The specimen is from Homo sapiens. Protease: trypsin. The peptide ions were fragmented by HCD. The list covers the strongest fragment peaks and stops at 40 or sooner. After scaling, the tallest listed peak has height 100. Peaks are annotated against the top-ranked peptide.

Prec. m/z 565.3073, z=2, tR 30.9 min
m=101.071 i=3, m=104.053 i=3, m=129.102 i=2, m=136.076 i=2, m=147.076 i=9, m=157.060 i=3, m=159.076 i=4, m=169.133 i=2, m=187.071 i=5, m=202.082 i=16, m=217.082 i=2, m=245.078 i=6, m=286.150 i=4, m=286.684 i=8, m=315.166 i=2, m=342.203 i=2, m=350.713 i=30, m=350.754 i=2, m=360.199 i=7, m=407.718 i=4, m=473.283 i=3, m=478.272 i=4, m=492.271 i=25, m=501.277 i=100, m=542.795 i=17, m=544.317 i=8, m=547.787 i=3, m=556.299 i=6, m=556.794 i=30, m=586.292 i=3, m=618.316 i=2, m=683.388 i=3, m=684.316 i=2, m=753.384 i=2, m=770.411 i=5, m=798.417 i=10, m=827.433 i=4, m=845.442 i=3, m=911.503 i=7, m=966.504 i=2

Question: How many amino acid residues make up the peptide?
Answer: It has 10 residues.

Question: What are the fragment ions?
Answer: y1+ (147.076), y3+ (360.199), y4+ (473.283), y5+ (544.317), y6++ (350.713), b2+ (202.082), b3+ (315.166), b5+ (586.292), b7+ (770.411), b8+ (827.433), b9++ (492.271), y2-NH3+ (286.150), y6-NH3+ (683.388), y6-NH3++ (342.203), y7-NH3+ (798.417), y8-NH3+ (911.503), b7-NH3+ (753.384), b9-NH3+ (966.504), p-H2O++ (556.299), p-NH3++ (556.794), Imm-Q (101.071)

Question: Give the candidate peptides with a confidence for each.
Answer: SNLDRALGRQ, 0.99

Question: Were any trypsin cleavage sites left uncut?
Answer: 2 missed: after R5 and R9.

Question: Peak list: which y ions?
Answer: y1, y3, y4, y5 and y6.

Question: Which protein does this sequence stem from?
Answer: Isocitrate dehydrogenase [NADP], mitochondrial (IDH2, P48735), residues 443 to 452.

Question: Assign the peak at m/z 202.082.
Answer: Ion b2+ is the peak at m/z 202.082: the first 2 residues (SN), charge 1+.